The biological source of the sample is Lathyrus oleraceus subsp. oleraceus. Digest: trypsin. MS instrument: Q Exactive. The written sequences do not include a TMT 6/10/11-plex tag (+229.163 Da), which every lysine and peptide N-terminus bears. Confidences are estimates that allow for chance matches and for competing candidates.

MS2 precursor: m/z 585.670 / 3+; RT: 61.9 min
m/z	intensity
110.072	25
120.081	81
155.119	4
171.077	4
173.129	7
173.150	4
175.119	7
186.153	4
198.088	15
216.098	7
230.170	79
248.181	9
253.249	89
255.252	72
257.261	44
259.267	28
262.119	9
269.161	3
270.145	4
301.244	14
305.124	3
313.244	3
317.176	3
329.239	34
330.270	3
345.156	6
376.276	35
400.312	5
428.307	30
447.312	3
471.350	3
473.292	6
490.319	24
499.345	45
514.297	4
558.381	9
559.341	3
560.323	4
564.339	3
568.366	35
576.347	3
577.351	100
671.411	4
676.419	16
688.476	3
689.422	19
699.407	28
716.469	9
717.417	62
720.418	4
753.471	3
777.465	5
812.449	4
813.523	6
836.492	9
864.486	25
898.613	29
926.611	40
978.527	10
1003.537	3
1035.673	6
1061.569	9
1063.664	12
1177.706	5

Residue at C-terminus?
K, that is, lysine.

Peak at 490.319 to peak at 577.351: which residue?
Delta = 87.032; match: serine (S) (residue mass 87.032).

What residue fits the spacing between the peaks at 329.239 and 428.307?
The gap amounts to 99.068; the matching residue is valine (V) at residue mass 99.068.

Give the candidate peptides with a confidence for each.
VVASMFNTVSNK
Assignment confidence: confident, 99%

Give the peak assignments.
577.351 (y3); 120.081 (imm. F); 230.170 (tag ion); 717.417 (b5); 499.345 (b3); 568.366 (b4-H2O); 376.276 (y1); 329.239 (b1); 428.307 (b2); 699.407 (b5-H2O); 864.486 (b6); 490.319 (y2); 689.422 (a5); 676.419 (y4); 198.088 (int(NT-H2O)); 301.244 (a1); 978.527 (b7); 1061.569 (b8-H2O); 262.119 (int(FN)); 836.492 (a6); 216.098 (int(NT)); 473.292 (y2-NH3); 400.312 (a2); 777.465 (y5); 560.323 (y3-NH3); 559.341 (y3-H2O); 471.350 (a3)

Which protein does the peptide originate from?
UDP-glucose 6-dehydrogenase (KIW84_036069, A0A9D4Y3M5, Pisum sativum), residues 314 to 325.

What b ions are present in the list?
b1, b2, b3, b5, b6 and b7.

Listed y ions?
y1, y2, y3, y4 and y5.